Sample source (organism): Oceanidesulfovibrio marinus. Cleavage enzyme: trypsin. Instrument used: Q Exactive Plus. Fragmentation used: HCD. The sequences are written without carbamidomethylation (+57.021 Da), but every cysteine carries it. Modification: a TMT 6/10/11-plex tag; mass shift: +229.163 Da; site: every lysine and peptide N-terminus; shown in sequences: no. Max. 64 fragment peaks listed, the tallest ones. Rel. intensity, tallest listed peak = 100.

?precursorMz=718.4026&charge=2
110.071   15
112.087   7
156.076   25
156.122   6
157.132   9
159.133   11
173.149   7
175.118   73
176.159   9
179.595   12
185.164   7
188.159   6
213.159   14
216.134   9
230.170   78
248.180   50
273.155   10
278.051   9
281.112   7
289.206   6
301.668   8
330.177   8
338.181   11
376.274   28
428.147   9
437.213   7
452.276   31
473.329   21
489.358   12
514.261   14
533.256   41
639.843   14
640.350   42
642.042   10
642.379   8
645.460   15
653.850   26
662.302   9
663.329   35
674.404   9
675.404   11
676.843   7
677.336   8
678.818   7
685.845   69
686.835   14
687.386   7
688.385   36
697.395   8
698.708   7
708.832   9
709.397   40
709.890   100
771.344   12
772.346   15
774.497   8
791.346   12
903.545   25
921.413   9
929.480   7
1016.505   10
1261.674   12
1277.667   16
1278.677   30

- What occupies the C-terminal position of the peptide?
  R (arginine).

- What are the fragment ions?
  709.890: precursor-NH3²⁺ | 230.170: whole tag | 175.118: y1 | 533.256: b3 | 709.397: precursor-H2O²⁺ | 452.276: y5²⁺ | 903.545: y5 | 645.460: y3 | 791.346: b5 | 1261.674: b7 | 662.302: b4 | 774.497: y4 | 112.087: R-NH3 immonium

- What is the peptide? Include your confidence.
  * GMDEELKR | probable, 95%

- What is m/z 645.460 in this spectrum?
  The ion at m/z 645.460 is y3, corresponding to the last 3 residues (LKR), charge 1+.